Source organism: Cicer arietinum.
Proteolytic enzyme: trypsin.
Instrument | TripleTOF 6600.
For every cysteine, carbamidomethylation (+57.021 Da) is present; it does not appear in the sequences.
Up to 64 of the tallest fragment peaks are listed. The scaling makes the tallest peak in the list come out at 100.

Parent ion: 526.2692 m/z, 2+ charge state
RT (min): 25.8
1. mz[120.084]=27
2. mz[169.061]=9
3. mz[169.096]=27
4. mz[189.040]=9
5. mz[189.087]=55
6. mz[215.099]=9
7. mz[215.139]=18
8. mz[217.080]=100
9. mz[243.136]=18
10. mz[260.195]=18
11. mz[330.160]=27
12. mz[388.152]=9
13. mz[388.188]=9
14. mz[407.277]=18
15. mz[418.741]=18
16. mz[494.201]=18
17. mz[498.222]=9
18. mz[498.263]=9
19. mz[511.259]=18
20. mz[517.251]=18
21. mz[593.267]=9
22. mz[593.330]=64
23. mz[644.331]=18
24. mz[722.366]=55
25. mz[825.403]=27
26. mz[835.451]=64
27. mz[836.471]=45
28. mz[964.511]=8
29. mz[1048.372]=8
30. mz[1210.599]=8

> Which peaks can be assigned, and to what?
217.08 is b2 | 835.45 is y7 | 593.33 is y5 | 189.09 is a2 | 722.37 is y6 | 330.16 is b3 | 260.20 is y2 | 498.22 is b5-H2O

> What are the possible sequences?
SELEGEFIK (firm)

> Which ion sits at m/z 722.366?
m/z 722.366 corresponds to y6, i.e. the last 6 residues (EGEFIK), charge 1+.